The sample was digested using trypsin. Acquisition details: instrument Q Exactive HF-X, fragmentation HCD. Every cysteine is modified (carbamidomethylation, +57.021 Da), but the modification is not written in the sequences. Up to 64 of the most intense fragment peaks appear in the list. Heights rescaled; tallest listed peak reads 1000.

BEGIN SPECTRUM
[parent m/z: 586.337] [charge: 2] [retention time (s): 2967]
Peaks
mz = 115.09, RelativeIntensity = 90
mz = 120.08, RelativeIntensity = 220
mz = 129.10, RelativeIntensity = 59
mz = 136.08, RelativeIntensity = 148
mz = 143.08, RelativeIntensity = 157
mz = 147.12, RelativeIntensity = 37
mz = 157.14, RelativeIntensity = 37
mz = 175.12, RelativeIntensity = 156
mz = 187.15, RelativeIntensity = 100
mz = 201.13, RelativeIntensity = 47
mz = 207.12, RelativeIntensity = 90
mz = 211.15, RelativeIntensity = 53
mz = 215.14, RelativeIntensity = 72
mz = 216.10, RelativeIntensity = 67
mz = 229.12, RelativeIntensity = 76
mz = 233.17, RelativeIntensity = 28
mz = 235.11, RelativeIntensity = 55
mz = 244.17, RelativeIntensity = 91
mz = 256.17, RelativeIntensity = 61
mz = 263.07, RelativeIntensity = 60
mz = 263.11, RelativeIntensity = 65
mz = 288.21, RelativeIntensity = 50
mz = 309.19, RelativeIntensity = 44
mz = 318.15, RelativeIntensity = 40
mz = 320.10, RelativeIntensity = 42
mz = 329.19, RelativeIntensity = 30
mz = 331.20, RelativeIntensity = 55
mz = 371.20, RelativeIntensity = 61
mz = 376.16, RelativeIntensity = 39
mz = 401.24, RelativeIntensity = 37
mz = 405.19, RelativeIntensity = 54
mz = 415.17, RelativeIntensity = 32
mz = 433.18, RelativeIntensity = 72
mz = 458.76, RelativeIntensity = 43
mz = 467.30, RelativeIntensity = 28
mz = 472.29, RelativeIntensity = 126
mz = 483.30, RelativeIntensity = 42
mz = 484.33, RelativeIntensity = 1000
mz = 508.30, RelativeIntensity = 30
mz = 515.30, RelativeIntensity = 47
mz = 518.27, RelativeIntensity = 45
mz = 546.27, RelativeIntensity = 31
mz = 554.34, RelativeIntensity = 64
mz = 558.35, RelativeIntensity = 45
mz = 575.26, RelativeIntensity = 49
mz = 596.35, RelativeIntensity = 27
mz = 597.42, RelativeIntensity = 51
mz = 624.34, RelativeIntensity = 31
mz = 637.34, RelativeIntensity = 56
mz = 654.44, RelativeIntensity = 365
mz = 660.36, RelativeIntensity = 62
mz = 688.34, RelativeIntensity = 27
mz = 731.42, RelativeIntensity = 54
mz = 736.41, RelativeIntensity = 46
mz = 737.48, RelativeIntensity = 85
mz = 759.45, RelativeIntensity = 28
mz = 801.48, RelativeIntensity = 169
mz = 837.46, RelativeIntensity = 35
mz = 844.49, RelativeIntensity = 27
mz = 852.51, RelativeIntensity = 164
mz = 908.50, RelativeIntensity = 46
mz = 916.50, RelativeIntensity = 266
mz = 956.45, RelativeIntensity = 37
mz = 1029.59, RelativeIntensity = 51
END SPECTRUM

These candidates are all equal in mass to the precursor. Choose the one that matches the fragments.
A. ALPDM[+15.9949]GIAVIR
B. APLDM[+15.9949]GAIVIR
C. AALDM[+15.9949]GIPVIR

Option: C; peptide: AALDM[+15.9949]GIPVIR. The number of matched b and y ions is 2 for A, 2 for B and 16 for C.

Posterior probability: 99%
Peak assignments:
175.12: y1 +R
288.21: y2 +I
484.33: y4 +PV
597.42: y5 +I
654.44: y6 +G
801.48: y7 +M[+15.9949]
401.24: y7^2
916.50: y8 +D
458.76: y8^2
1029.59: y9 +L
515.30: y9^2
143.08: b2 +AA
256.17: b3 +L
371.20: b4 +D
575.26: b6 +M[+15.9949]G
688.34: b7 +I
467.30: y4-NH3
852.51: y8-CH4SO
483.30: y9-CH4SO^2
624.34: b7-CH4SO
115.09: a2
554.34: parent-CH4SO^2
201.13: LD-CO internal
211.15: IP internal
229.12: LD internal
263.07: DM[+15.9949] internal
318.15: M[+15.9949]GI internal
320.10: DM[+15.9949]G internal
376.16: LDM[+15.9949] internal
433.18: LDM[+15.9949]G internal